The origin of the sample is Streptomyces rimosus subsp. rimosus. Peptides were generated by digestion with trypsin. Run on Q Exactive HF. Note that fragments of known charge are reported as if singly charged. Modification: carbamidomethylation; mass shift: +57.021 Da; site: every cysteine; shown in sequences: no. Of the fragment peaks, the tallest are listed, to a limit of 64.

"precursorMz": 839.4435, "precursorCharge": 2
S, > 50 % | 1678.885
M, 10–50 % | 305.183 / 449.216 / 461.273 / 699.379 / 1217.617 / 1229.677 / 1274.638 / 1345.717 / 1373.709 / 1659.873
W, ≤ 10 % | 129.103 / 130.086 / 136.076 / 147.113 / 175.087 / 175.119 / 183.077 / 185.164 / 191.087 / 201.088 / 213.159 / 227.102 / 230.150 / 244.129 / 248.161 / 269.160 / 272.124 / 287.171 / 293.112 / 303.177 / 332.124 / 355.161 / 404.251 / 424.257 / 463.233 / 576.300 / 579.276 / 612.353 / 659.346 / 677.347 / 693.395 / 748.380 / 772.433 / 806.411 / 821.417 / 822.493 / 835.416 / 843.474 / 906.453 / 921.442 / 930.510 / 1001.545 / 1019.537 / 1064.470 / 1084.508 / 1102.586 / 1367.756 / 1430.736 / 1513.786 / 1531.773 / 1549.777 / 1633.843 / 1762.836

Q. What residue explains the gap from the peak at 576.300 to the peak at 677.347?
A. The gap comes to 101.047. The residue that fits is threonine (T), residue mass 101.048.

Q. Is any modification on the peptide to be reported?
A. Nope.

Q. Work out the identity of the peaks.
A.
ion	m/z
y1	147.113
y2	248.161
y3	305.183
y4	404.251
y5	461.273
y6	576.300
y7	677.347
y8	748.380
y9	835.416
y10	906.453
y11	1019.537
y13	1229.677
y14^2+	693.395
b2	293.112
b3	449.216
b5	659.346
b6	772.433
b7	843.474
b8	930.510
b9	1001.545
b10	1102.586
b11	1217.617
b12	1274.638
b13	1373.709
b14	1430.736
b15	1531.773
y1-18	129.103
y1-17	130.086
y2-18	230.150
y3-18	287.171
y14-18	1367.756
a13	1345.717
int DGV	272.124
imm Y	136.076

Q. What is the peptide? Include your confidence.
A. YERPLLASATDGVGTK
Estimated confidence: 99%

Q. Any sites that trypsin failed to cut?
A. There are none.

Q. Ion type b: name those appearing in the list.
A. b2, b3, b5, b6, b7, b8, b9, b10, b11, b12, b13, b14 and b15.